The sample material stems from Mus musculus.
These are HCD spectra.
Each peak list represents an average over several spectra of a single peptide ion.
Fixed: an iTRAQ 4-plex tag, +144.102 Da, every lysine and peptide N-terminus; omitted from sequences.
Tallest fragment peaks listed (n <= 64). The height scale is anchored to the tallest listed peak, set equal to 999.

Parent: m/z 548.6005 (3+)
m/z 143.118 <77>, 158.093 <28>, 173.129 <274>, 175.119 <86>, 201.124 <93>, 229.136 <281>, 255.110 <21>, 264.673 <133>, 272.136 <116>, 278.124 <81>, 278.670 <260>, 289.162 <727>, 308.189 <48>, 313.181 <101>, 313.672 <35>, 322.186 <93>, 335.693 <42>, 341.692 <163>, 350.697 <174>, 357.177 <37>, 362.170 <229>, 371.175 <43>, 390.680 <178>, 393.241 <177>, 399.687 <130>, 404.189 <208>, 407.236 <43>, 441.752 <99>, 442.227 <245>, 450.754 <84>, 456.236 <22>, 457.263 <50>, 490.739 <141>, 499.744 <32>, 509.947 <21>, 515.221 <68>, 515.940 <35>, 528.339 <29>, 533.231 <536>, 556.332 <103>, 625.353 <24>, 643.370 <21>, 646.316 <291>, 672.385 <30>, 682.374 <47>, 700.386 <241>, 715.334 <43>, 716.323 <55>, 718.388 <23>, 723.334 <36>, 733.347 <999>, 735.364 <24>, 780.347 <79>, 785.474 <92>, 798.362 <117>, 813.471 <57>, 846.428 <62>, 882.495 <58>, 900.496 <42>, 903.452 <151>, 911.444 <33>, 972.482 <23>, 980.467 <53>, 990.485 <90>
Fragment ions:
158.093: y1-NH3
173.129: int IS-CO
175.119: y1
201.124: int IS
229.136: b3-H3PO4^2+
272.136: y2-NH3
278.124: b3^2+
278.670: b4-H3PO4^2+
289.162: y2
322.186: b5-H3PO4^2+
350.697: b6-H3PO4^2+
362.170: b5-H2O^2+
371.175: b5^2+
390.680: b6-H2O^2+
399.687: b6^2+
404.189: y3
407.236: b7-H3PO4^2+
450.754: b8-H3PO4^2+
457.263: b3-H3PO4
490.739: b8-H2O^2+
499.744: b8^2+
515.221: y4-H2O
515.940: prec-H3PO4^3+
533.231: y4
556.332: b4-H3PO4
643.370: b5-H3PO4
646.316: y5
700.386: b6-H3PO4
715.334: y6-H2O
716.323: y6-NH3
723.334: b5-H2O
733.347: y6
780.347: b6-H2O
798.362: b6
813.471: b7-H3PO4
846.428: y7
900.496: b8-H3PO4
903.452: y8
911.444: b7
972.482: y9-H2O
980.467: b8-H2O
990.485: y9
Plausible peptides:
1. RSS(+79.97)VSGISLEDNR - moderate, 70%
2. RS(+79.97)SVSGISLEDNR - very low, 30%
The peaks do not settle the modification site.
Source protein: PDZ and LIM domain protein 4 (Pdlim4, P70271)